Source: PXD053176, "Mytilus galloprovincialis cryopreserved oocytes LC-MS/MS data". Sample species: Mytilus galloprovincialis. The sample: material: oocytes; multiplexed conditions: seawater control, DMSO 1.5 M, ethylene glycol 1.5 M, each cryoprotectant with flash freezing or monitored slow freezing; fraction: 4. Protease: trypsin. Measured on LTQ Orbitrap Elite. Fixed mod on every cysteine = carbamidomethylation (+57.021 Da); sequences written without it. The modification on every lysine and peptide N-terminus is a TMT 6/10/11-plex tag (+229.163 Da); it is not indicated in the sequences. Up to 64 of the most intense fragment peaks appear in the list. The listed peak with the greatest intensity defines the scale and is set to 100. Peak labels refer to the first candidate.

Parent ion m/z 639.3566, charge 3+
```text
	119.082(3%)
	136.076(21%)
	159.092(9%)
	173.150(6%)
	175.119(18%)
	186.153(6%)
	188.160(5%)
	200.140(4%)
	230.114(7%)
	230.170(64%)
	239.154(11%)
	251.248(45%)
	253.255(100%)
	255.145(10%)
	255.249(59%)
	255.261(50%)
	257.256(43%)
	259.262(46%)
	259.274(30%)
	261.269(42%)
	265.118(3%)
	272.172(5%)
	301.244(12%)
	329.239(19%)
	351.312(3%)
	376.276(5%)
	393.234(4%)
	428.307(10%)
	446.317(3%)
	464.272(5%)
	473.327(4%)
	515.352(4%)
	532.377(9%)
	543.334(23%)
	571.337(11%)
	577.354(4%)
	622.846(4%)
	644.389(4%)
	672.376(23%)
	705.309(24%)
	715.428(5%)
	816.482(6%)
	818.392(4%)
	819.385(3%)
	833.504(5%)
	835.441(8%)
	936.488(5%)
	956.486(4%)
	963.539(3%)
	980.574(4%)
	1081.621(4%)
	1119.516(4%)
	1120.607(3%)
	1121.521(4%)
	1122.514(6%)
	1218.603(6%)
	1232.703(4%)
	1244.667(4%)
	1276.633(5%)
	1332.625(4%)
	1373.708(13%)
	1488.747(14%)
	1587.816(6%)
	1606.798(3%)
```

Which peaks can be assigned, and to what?
- y1, 175.119
- y2, 532.377
- y5, 833.504
- y6, 980.574
- y7, 1081.621
- y8++, 622.846
- y10, 1488.747
- y11, 1587.816
- b1, 329.239
- b2, 428.307
- b3, 543.334
- b4, 672.376
- b5, 835.441
- b6, 936.488
- y2-NH3, 515.352
- y3-NH3, 644.389
- y4-NH3, 715.428
- y5-NH3, 816.482
- y6-NH3, 963.539
- a1, 301.244
- imm. Y, 136.076
- intact tag, 230.170

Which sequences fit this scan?
1. VVN[Deamidated]EYTFTAEKR [0.99]

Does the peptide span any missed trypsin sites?
The peptide has 1, after K11.

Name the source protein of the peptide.
Ig-like domain-containing protein (MGAL_10B033035, A0A8B6EE65), residues 75 to 86.

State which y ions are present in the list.
y1, y2, y5, y6, y7, y8, y10 and y11.